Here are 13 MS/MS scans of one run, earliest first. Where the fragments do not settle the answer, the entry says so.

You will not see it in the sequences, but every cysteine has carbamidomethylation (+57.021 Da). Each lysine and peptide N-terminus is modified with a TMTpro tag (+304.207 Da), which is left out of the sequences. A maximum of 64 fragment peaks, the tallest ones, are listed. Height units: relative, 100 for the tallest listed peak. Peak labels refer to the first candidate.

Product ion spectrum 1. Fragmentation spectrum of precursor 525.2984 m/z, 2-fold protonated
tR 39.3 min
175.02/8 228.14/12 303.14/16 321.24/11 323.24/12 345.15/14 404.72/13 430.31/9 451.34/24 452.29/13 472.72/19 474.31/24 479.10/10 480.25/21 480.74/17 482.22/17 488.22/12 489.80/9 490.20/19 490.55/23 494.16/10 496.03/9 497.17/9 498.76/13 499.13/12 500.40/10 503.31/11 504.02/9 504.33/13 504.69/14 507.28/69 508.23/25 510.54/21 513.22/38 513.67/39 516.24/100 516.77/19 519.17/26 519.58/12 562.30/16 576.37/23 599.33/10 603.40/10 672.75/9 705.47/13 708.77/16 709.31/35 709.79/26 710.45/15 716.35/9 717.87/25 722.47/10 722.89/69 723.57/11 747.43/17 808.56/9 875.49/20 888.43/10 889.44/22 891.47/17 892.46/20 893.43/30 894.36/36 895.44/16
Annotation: none
Suggested sequence: unassigned

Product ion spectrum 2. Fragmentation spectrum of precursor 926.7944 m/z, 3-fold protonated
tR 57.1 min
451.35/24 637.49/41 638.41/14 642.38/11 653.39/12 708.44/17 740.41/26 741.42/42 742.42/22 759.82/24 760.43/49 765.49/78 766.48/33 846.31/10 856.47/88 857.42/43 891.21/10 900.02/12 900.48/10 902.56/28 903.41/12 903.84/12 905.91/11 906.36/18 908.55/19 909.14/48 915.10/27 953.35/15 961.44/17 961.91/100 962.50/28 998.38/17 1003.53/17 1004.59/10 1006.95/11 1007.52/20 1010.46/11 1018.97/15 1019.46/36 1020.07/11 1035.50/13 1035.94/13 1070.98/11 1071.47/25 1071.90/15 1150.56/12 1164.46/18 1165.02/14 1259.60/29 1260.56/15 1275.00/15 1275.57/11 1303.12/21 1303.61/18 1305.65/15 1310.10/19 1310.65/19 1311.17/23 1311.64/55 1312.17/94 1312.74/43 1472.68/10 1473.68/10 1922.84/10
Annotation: none
Suggested sequence: unassigned

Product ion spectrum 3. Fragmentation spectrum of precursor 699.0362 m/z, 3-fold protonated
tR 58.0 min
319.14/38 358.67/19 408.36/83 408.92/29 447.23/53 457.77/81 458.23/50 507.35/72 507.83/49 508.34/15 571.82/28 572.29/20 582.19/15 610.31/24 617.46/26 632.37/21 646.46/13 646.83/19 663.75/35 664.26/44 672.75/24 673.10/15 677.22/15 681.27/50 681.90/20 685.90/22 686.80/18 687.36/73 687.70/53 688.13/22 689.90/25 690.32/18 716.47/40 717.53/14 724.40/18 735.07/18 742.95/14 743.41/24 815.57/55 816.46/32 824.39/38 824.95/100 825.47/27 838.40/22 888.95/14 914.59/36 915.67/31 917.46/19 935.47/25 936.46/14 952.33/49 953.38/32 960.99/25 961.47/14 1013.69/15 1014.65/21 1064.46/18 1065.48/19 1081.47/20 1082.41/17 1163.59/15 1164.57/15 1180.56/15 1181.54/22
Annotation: none
Suggested sequence: unknown

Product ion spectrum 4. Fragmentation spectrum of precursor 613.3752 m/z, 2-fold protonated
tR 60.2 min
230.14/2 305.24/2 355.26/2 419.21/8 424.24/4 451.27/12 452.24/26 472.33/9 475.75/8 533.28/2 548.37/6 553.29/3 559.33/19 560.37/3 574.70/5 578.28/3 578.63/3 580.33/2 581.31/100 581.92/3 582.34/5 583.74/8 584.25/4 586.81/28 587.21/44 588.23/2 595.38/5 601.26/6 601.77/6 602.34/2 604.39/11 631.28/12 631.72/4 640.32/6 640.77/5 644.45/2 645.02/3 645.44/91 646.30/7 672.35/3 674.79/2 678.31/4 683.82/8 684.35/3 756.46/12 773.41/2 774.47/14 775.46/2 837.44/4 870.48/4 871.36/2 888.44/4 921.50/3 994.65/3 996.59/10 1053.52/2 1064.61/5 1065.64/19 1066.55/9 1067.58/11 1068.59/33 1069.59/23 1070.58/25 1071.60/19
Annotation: none
Suggested sequence: unknown

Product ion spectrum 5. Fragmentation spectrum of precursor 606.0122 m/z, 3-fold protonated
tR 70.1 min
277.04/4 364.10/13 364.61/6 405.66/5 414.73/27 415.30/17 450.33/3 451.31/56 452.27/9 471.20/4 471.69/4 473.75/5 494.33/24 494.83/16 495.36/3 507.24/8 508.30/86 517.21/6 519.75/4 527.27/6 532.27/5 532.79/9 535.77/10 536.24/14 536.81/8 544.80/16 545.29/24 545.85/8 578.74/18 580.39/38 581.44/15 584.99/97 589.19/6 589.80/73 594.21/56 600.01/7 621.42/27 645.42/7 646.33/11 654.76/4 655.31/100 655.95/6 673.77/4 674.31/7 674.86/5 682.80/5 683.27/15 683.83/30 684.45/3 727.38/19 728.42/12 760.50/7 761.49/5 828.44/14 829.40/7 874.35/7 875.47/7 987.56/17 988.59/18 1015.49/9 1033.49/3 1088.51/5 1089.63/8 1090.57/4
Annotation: none
Suggested sequence: no peptide assigned

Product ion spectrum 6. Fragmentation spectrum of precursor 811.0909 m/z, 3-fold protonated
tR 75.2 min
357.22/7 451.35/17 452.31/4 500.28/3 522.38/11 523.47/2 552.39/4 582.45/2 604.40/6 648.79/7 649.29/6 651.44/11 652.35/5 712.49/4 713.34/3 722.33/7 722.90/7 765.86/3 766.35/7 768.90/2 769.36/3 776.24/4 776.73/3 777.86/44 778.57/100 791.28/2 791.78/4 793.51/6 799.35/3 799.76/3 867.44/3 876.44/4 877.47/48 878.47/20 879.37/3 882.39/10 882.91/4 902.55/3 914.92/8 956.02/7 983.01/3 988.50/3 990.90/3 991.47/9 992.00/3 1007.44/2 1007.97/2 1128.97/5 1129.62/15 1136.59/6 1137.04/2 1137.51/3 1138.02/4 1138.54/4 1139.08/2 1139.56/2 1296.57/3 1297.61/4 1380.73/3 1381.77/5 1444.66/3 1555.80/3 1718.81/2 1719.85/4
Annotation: y4 (500.28), y6(2+) (357.22), y14(2+) (777.86), y17(2+) (914.92), y19(2+) (1007.44), b3 (604.40), b6 (877.47), b14 (1718.81), b6 M+1 (878.47)
Suggested sequence: LADSADPGWTATLDGRPLDR (toss-up, 60%); or anything else (toss-up, 40%)

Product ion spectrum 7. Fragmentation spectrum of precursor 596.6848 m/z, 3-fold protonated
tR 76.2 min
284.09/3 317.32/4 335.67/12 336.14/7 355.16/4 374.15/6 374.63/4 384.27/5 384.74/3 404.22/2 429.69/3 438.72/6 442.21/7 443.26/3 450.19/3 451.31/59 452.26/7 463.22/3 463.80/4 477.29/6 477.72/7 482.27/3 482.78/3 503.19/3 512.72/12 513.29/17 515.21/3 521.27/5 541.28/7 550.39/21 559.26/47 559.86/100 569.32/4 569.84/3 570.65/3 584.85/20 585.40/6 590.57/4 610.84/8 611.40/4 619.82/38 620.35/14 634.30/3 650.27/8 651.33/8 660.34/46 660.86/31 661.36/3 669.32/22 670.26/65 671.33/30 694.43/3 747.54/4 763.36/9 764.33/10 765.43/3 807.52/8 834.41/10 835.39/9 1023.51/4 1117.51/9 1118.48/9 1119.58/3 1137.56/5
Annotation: y1 (451.31), y2 (550.39), y3 (651.33), b3 (694.43), b4 (807.52), b6 (1023.51), b6(2+) (512.72), b7 (1137.56), b7(2+) (569.32), b8(2+) (619.82), y4-H2O (747.54), b9-H2O(2+) (660.34), y1 M+1 (452.26)
Suggested sequence: ELFISENTVK (very likely, 95%)
Modified residues: only the fixed ones | Precursor error: -0.0 ppm | Order not shown by the fragments: E1-F3, S5-E6

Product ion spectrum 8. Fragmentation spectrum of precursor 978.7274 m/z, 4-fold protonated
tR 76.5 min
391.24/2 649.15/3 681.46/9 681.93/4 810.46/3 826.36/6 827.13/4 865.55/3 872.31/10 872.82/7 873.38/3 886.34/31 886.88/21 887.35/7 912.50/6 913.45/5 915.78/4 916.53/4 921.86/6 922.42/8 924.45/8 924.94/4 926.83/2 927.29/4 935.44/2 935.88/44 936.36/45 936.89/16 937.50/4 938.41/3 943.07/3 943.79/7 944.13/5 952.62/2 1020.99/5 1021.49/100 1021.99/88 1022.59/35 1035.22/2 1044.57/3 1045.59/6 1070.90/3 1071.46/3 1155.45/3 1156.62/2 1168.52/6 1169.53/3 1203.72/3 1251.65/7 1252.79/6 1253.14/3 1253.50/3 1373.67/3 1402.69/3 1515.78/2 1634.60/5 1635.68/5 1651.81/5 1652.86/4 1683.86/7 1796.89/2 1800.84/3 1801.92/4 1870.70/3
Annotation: none
Suggested sequence: no confident match

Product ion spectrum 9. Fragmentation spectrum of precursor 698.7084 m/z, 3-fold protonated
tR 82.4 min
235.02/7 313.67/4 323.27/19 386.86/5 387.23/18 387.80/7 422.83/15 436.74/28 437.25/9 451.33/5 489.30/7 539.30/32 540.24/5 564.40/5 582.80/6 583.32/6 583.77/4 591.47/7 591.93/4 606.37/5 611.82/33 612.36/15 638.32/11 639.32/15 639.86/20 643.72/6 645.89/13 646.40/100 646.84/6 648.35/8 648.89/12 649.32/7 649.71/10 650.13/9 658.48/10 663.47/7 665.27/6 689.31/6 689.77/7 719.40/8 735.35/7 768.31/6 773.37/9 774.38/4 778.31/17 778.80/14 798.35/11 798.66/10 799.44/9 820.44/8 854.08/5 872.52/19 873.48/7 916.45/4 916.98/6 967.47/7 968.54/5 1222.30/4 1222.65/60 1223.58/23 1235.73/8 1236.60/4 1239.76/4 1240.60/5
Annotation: none
Suggested sequence: no confident match

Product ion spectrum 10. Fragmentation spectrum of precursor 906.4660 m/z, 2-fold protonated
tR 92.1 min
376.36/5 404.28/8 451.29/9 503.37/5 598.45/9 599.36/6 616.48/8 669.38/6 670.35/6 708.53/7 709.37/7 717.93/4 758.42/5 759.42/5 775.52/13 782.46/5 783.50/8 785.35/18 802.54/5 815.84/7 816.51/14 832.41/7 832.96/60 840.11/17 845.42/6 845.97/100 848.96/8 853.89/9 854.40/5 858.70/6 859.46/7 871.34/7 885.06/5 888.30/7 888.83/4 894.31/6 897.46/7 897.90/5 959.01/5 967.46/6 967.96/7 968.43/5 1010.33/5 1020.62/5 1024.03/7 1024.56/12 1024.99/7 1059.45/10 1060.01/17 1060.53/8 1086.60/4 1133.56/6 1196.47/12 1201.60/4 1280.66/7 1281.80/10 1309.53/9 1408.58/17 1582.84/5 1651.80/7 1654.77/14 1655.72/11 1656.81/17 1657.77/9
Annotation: none
Suggested sequence: unknown

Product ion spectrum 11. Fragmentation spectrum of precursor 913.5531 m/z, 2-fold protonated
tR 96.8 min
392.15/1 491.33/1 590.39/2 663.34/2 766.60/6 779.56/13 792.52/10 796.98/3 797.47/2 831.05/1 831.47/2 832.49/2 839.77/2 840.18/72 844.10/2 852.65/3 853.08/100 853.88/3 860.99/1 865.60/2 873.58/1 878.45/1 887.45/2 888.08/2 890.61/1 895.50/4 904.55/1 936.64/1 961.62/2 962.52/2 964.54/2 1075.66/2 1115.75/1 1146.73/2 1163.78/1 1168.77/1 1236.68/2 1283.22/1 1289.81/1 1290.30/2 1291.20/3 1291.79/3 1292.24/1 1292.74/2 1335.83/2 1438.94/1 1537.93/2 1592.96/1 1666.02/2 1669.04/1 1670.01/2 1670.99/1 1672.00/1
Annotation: none
Suggested sequence: no peptide assigned

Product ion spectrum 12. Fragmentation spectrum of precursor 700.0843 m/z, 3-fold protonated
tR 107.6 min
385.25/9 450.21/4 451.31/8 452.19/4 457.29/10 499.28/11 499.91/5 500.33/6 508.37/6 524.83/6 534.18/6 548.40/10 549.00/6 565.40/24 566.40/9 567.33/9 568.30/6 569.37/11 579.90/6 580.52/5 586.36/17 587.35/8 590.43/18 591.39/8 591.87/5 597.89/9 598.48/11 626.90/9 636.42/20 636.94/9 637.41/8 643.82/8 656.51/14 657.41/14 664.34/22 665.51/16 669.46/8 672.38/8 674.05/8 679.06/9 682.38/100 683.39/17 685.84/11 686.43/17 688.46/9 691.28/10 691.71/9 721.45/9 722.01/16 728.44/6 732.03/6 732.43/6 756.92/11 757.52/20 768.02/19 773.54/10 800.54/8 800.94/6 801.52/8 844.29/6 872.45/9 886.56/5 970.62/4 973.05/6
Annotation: none
Suggested sequence: no reliable match

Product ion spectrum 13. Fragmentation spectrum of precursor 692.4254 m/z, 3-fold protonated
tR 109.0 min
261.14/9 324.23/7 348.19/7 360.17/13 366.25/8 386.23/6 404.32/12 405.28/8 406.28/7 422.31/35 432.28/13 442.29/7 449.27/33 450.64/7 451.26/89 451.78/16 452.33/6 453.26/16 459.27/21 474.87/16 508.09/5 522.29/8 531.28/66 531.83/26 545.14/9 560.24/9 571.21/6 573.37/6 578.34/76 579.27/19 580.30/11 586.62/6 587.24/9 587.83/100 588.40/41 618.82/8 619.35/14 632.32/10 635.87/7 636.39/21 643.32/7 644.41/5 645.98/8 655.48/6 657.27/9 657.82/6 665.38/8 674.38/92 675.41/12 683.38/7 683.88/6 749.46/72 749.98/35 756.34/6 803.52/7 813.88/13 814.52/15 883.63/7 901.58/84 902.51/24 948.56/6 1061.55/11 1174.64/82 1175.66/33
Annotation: none
Suggested sequence: not identified

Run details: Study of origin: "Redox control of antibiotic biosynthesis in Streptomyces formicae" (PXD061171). Sample: Streptomyces formicae. Recorded for this sample: material: whole-cell biomass; medium: SFM agar; time: 5 days growth. The peptides come from proteins digested with trypsin. Fragment spectra were generated by CID and measured on Orbitrap Eclipse. MS2 resolution: low (0.5 m/z tolerance).